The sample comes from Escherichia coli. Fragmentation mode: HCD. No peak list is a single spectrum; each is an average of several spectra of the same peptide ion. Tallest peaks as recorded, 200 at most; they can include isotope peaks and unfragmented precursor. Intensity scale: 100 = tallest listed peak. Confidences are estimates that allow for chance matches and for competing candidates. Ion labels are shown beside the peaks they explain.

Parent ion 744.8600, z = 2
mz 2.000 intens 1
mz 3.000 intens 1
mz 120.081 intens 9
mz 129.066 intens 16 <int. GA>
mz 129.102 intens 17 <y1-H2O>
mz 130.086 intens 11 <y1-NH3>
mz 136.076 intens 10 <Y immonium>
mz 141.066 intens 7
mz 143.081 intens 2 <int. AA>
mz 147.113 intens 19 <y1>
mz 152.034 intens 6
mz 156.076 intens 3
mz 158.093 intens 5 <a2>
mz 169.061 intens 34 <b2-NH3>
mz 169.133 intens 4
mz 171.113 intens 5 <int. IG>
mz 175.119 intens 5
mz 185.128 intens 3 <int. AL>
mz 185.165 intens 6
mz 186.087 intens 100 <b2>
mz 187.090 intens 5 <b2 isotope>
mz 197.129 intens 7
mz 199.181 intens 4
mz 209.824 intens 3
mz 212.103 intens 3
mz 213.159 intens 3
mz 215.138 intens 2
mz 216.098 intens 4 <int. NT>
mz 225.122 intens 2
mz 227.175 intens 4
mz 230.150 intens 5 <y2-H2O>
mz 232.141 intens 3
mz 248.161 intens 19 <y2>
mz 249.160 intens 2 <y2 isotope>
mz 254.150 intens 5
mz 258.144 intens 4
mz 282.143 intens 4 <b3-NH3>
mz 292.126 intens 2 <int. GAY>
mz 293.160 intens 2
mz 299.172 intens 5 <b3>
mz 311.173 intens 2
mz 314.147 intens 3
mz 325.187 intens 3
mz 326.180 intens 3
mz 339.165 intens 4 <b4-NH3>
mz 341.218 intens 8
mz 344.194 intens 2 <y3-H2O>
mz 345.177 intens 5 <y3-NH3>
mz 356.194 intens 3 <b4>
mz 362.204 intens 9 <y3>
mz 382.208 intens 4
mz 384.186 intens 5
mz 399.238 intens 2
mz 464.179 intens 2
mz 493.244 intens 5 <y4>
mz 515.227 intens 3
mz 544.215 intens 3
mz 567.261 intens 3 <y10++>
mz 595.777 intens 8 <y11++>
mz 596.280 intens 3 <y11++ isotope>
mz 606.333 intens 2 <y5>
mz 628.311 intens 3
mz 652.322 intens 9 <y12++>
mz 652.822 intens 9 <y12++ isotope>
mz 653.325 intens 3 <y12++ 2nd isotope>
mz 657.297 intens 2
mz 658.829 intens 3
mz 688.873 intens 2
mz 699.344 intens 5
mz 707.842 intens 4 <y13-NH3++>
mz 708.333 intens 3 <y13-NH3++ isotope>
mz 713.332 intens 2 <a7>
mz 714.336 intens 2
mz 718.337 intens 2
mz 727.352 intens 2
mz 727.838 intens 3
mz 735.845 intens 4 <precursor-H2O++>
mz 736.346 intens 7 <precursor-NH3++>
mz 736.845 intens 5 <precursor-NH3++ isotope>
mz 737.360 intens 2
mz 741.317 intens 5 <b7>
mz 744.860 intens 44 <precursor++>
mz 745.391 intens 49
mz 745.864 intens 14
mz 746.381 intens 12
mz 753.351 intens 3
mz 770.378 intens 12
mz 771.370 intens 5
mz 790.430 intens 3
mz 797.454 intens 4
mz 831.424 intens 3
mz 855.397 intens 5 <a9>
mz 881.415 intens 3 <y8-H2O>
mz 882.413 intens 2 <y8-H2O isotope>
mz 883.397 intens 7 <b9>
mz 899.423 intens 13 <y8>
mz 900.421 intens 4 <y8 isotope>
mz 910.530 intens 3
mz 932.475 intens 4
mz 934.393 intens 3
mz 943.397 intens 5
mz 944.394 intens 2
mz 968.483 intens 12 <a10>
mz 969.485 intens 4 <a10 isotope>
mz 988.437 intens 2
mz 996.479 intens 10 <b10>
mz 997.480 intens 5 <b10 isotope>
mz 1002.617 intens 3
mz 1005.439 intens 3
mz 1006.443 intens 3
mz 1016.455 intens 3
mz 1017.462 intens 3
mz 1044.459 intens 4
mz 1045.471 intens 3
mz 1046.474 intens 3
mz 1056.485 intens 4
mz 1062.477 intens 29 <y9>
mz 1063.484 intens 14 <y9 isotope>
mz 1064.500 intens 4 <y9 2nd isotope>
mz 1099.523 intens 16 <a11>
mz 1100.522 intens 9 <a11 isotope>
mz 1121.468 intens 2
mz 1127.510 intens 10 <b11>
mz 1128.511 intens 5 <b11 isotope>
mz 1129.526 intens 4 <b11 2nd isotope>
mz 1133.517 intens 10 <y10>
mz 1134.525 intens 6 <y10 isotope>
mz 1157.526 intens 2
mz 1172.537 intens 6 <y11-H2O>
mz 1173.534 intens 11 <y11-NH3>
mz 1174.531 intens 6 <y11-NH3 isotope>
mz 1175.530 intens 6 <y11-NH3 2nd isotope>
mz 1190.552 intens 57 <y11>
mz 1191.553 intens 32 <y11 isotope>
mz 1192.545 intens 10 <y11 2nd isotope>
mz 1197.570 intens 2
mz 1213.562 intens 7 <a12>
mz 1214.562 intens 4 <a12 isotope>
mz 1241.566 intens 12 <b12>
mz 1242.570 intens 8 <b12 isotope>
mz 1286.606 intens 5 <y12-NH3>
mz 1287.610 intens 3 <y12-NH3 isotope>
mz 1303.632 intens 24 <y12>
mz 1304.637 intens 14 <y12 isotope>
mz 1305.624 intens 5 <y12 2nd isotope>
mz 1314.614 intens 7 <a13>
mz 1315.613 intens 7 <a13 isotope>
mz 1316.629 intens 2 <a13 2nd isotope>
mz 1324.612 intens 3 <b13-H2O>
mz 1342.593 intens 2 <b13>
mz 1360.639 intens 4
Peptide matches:
1. GQIGAYEAALMNTK with a sodium ion in place of a proton (+21.982 Da) (unlocalised): 0.99
Taxon: Escherichia coli